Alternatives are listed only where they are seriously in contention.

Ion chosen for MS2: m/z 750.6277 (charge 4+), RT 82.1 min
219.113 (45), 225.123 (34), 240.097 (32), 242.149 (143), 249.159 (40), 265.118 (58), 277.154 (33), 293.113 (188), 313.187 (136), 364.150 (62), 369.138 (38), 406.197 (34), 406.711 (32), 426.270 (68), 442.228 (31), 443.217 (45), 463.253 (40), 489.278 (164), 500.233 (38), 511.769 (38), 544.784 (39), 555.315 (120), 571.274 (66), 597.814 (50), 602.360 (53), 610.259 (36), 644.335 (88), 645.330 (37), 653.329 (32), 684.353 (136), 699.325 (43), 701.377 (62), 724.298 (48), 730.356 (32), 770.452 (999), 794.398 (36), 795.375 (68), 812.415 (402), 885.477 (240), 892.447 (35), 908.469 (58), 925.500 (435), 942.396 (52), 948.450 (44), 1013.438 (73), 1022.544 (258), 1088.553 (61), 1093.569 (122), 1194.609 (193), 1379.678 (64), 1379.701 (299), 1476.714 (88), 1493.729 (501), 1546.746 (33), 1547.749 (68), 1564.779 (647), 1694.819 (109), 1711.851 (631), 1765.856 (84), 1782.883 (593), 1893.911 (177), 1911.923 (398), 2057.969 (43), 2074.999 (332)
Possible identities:
1) IQALEEQLYEAFANGQTAHDPALSLNR | 0.99
Modifications: none
Monoisotopic mass: 2998.4785 Da
Share of listed intensity explained: 91%
Bonds covered: 20 of 26
Protein's organism: Sordaria macrospora
Explained peaks:
489.278,y4
602.360,y5
770.452,y7
885.477,y8
1022.544,y9
511.769,y9 2+
1093.569,y10
1194.609,y11
597.814,y11 2+
1379.701,y13
1493.729,y14
1564.779,y15
1711.851,y16
1782.883,y17
1911.923,y18
2074.999,y19
1379.678,y25 2+
242.149,b2
313.187,b3
426.270,b4
555.315,b5
684.353,b6
812.415,b7
925.500,b8
1088.553,b9
653.329,y12-NH3 2+
1476.714,y14-NH3
1547.749,y15-NH3
1694.819,y16-NH3
1765.856,y17-NH3
1893.911,y18-H2O
2057.969,y19-NH3
225.123,b2-NH3
794.398,b7-H2O
795.375,b7-NH3
908.469,b8-NH3
219.113,int. AF
249.159,int. LY-CO
265.118,int. YE-CO
277.154,int. LY
293.113,int. YE
364.150,int. YEA
406.197,int. LYE
442.228,int. QALE
500.233,int. LEEQ

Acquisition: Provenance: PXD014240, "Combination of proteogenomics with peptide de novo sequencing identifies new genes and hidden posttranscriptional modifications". Species of origin: Sordaria macrospora. Conditions of this sample: strain: R19027 (wild type); genotype: wild type; genome: PRJNA391581; material: mycelium; time: 7 days; medium: BMM liquid medium; method: trypsin digestion, pH 8. Enzyme: trypsin.